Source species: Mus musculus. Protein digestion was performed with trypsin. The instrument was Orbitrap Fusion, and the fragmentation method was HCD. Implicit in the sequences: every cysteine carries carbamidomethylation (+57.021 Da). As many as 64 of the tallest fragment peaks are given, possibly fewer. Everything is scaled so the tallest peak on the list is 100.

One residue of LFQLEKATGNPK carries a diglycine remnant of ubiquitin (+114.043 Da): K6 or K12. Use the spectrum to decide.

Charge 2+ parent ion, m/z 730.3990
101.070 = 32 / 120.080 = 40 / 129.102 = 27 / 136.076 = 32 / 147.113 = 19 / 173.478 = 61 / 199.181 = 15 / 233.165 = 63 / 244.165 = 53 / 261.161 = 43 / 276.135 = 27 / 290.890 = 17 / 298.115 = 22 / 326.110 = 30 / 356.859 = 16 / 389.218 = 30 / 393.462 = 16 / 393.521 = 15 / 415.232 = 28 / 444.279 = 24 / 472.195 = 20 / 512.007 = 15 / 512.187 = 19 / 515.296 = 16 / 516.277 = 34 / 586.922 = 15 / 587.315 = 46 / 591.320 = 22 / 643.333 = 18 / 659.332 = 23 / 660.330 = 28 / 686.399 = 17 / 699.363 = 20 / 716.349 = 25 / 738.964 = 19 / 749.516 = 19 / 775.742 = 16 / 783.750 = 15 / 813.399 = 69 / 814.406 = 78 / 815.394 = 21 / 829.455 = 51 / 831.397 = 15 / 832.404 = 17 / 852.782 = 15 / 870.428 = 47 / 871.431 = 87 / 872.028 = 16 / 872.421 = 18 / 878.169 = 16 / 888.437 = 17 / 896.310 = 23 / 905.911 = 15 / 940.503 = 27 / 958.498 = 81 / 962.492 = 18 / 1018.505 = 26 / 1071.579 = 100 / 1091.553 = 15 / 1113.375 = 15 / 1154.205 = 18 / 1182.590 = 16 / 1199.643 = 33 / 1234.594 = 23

The modification sits at K6, so the peptide is LFQLEK[+114.0429]ATGNPK. Putting the modification on K6 matches y2 at 244.165, y5 at 516.277 and y6 at 587.315; putting it on K12 does not.

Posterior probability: 99%
Marked peaks: 101.07 -> Q immonium; 120.08 -> F immonium; 129.10 -> y1-H2O; 147.11 -> y1; 233.17 -> a2; 244.17 -> y2; 261.16 -> b2; 389.22 -> b3; 415.23 -> y4; 516.28 -> y5; 587.32 -> y6; 591.32 -> y10-H2O²⁺; 829.46 -> y7; 958.50 -> y8; 1071.58 -> y9; 1199.64 -> y10